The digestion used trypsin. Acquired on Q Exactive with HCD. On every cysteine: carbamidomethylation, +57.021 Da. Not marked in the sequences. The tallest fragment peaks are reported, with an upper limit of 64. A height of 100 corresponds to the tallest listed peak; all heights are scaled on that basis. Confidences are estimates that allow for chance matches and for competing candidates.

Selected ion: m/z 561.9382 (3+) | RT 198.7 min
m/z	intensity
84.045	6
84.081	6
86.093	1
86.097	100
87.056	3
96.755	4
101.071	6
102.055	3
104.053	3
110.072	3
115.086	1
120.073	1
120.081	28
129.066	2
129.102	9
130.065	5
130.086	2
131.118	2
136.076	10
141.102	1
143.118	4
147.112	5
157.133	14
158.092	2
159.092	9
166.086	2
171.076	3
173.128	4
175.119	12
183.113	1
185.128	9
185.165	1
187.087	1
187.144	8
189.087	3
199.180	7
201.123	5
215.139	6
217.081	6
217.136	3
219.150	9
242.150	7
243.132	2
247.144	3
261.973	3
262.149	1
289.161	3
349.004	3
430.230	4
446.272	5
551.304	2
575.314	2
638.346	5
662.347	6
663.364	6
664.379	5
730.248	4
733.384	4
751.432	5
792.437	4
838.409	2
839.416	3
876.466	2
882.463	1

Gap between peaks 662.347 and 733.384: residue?
The distance between the peaks is 71.037, which fits the residue mass of alanine (A), 71.037.

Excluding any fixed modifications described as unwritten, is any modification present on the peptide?
No modifications to list.

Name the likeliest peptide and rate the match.
- LETGNYSWASEAISR: secure, 99%

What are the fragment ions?
86.097 -> Imm-L/I; 157.133 -> AI-CO internal; 175.119 -> y1; 136.076 -> Imm-Y; 185.128 -> AI internal; 159.092 -> Imm-W; 662.347 -> y6; 215.139 -> a2; 84.045 -> Imm-E-H2O; 217.081 -> SE internal; 201.123 -> IS internal; 446.272 -> y4; 173.128 -> IS-CO internal; 733.384 -> y7; 102.055 -> Imm-E; 189.087 -> SE-CO internal; 87.056 -> Imm-N; 575.314 -> y5; 243.132 -> b2; 158.092 -> y1-NH3; 262.149 -> y2; 183.113 -> IS-H2O internal